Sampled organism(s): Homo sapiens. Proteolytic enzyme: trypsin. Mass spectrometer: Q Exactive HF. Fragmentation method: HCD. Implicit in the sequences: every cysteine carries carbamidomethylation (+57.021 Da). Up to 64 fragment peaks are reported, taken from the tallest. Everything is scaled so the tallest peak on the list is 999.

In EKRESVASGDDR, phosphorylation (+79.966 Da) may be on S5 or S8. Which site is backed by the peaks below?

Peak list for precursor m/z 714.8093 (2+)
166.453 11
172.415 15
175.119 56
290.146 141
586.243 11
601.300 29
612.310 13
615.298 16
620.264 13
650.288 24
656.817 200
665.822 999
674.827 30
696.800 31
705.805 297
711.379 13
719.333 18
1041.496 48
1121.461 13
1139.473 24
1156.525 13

Site: S5. Peptide: EKRES[Phospho]VASGDDR. S5 fits y6 at 620.264 and y7 at 719.333; the alternative, S8, fails to.

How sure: secure, 99%
Matched peaks: {"y1": 175.119, "y2": 290.146, "y10++": 586.243, "y11-H3PO4++": 601.300, "b5-H3PO4": 612.310, "y6": 620.264, "y11++": 650.288, "prec-H3PO4++": 665.822, "prec-H2O++": 705.805, "b6-H3PO4": 711.379, "y7": 719.333, "b10-H3PO4": 1041.496, "b10-H2O": 1121.461, "b10": 1139.473, "b11-H3PO4": 1156.525}